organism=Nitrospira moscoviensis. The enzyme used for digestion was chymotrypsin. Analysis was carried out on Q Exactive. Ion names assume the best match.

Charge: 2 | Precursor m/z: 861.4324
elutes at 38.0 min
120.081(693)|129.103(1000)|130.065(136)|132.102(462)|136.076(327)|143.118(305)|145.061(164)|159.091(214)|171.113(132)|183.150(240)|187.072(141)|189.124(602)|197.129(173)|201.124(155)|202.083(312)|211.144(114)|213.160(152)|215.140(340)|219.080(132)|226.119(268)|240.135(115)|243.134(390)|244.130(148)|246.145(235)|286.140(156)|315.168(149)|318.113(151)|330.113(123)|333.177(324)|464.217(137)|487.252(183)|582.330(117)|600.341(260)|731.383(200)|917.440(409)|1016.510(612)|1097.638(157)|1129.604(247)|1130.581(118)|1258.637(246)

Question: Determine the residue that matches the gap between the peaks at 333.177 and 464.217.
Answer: The two peaks differ by 131.040; this matches methionine (M), residue mass 131.040.

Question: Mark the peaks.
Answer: y_1 132.10 | y_2 189.12 | y_3 246.15 | y_4 333.18 | y_5 464.22 | b_2 244.13 | b_5 487.25 | b_6 600.34 | b_7 731.38 | b_9 917.44 | b_10 1016.51 | b_11 1129.60 | b_12 1258.64 | y_2-H2O 171.11 | y_4-H2O 315.17 | b_2-H2O 226.12 | b_6-H2O 582.33 | internal-GS 145.06 | internal-GE 187.07 | internal-SGG 202.08 | internal-VI 213.16 | internal-IE-CO 215.14 | internal-MS 219.08 | internal-IE 243.13 | internal-GEV 286.14 | internal-MGE 318.11

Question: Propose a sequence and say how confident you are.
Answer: KDGSVIMGEVIEMSGGL - 99%

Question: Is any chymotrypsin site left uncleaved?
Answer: Zero.

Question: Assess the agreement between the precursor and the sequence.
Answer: Taking 861.4261 as the calculated m/z, the error equals +7.4 ppm.

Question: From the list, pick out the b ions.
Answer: b2, b5, b6, b7, b9, b10, b11 and b12.